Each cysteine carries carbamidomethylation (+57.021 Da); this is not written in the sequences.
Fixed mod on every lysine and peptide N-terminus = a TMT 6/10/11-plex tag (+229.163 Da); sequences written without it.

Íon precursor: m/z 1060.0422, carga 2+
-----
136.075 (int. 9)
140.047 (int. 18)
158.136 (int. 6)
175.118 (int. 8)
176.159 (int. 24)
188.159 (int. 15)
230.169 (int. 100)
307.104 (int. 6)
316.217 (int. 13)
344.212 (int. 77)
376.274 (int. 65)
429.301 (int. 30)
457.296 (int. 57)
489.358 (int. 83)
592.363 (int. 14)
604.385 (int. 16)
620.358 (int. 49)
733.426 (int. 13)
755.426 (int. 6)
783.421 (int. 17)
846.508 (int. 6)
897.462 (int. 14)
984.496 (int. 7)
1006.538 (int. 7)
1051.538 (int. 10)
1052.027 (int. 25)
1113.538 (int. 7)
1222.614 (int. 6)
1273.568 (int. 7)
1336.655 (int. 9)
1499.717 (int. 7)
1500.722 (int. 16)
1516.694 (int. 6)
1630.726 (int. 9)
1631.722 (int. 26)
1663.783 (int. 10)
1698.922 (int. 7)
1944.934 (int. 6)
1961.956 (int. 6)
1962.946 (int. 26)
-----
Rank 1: NLYYNSECIEDIK 99%
Molecular formula: C88[13C]8H149N19[15N]2O30S; Monoisotopic mass: 2118.0709 Da; Share of listed intensity explained: 75%; Backbone bonds with an ion: 12 of 12; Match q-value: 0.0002; From protein: Glycine N-methyltransferase (NEMVEDRAFT_v1g173936, A7SSQ7); Position in protein: 192-204; Species: Nematostella vectensis; Observed mass: 2118.070 Da
Interpreted peaks:
376.27: y1
489.36: y2
604.39: y3
733.43: y4
846.51: y5
1006.54: y6
1222.61: y8
1336.66: y9
1499.72: y10
344.21: b1
457.30: b2
620.36: b3
783.42: b4
897.46: b5
984.50: b6
1113.54: b7
1273.57: b8
1630.73: b11
316.22: a1
429.30: a2
592.36: a3
755.43: a4
136.08: immonium Y
230.17: intact tag

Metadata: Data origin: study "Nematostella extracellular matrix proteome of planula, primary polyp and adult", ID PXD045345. The sample analysed here came from Nematostella vectensis. The sample: material: decellularized mesoglea (extracellular matrix). Proteolysis was carried out with trypsin. Measurements were performed with Q Exactive as the instrument.